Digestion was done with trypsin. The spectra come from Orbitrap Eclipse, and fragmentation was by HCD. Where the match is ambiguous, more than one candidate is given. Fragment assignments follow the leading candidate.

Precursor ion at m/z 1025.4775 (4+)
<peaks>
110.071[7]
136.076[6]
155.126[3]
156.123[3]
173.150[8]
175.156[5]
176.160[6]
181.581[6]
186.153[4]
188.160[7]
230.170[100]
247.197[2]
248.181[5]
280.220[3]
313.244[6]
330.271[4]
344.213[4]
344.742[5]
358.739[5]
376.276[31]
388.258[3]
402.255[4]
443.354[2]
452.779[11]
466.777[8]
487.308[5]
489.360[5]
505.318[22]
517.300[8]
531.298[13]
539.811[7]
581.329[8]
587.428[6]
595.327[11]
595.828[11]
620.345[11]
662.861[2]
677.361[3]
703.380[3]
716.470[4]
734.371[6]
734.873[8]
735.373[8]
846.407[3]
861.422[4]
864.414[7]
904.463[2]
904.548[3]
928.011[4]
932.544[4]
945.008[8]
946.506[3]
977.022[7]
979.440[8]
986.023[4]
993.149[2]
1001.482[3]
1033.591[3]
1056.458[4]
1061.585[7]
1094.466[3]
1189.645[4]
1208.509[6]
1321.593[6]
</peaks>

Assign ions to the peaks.
230.170 intact tag, 376.276 y1, 505.318 y2, 531.298 b5^2, 620.345 y3, 595.828 b6^2 iso1, 595.327 b6^2, 735.373 y4, 979.440 y6, 466.777 b4^2, 734.873 b8^2 iso1, 864.414 y5, 1061.585 b5, 136.076 immonium Y, 734.371 b8^2, 1321.593 y9, 1208.509 y8, 587.428 b1, 358.739 b2^2, 487.308 y2-H2O, 1056.458 y22^3, 402.255 b3^2, 932.544 b4, 716.470 b2, 1189.645 b6, 904.548 a4, 1094.466 y7, 1033.591 a5, 846.407 y5-H2O

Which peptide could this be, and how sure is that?
[+229.1629]-K[+229.1629]ESEEQYDS[+79.9663]DDDNDK[+229.1629]LVLNDDEDDEK[+229.1629]
Confidence: 0.90
Competing matches: [+229.1629]-K[+229.1629]ESEEQY[+79.9663]DSDDDNDK[+229.1629]LVLNDDEDDEK[+229.1629], probability 0.10
These differ only in where the modification sits.

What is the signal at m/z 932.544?
Peak m/z 932.544 -> b4: the first 4 residues (KESE), charge 1+.

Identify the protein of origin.
Uncharacterized protein PF3D7_1409200 (PF14_0089, Q8IM04), residues 71 to 96.

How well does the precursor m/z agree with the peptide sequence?
Calculation gives m/z 1025.4766, hence an error of +0.9 ppm.

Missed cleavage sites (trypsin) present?
2 (after K1 and K15).